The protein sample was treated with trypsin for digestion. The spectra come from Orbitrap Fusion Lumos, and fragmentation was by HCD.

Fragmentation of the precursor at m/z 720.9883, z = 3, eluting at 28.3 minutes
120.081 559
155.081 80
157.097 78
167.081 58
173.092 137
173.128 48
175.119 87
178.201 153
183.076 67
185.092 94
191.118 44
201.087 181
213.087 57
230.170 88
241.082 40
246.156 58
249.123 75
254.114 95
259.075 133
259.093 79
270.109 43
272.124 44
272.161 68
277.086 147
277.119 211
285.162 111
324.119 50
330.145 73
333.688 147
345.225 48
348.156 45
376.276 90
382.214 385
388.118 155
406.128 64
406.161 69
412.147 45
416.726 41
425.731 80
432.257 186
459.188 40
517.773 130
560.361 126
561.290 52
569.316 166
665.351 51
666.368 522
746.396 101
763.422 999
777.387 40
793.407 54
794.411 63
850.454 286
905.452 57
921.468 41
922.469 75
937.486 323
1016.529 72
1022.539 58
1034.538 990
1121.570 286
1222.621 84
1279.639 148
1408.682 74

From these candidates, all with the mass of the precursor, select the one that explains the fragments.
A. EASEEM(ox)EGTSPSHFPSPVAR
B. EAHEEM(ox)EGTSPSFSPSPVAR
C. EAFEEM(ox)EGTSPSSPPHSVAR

C; EAFEEM(ox)EGTSPSSPPHSVAR.

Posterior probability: 99%
Annotation: 175.119 is y1; 246.156 is y2; 345.225 is y3; 432.257 is y4; 569.316 is y5; 285.162 is y5(2+); 666.368 is y6; 333.688 is y6(2+); 763.422 is y7; 382.214 is y7(2+); 850.454 is y8; 425.731 is y8(2+); 937.486 is y9; 1034.538 is y10; 517.773 is y10(2+); 1121.570 is y11; 561.290 is y11(2+); 1222.621 is y12; 1279.639 is y13; 1408.682 is y14; 201.087 is b2; 348.156 is b3; 746.396 is y7-NH3; 416.726 is y8-H2O(2+); 1016.529 is y10-H2O; 183.076 is b2-H2O; 330.145 is b3-H2O; 459.188 is b4-H2O; 173.092 is a2; 157.097 is internal-SP-CO; 167.081 is internal-SP-H2O; 185.092 is internal-SP; 241.082 is internal-EE-H2O; 249.123 is internal-FE-CO; 254.114 is internal-SPS-H2O; 259.075 is internal-EM(ox)-H2O; 259.093 is internal-EE; 272.124 is internal-SPS; 277.086 is internal-EM(ox); 277.119 is internal-FE; 388.118 is internal-EEM(ox)-H2O; 406.128 is internal-EEM(ox); 406.161 is internal-FEE; 120.081 is immonium F